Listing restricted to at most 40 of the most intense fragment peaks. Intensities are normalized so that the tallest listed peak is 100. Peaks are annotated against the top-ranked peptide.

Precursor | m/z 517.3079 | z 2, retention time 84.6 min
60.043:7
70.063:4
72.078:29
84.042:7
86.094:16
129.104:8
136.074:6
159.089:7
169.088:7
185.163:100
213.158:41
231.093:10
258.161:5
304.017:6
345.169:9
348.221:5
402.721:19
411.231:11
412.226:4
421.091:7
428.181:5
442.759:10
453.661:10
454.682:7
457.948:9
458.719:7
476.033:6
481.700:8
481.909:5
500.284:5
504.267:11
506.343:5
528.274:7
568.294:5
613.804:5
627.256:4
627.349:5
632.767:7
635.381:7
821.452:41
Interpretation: no peptide assigned
Neutral mass: 1032.601 Da

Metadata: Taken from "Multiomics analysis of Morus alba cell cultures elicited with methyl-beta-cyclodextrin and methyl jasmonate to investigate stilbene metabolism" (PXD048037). The analysed material came from Morus alba. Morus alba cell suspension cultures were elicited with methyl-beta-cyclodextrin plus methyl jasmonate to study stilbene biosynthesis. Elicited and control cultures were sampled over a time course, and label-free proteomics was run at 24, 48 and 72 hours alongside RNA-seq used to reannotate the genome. Conditions of this sample: material: suspension culture cells; extract: total protein, phenol extraction, tryptic digest; time: 24 h. Proteolysis was carried out with trypsin. Acquisition: CID on 6550 iFunnel Q-TOF LC/MS.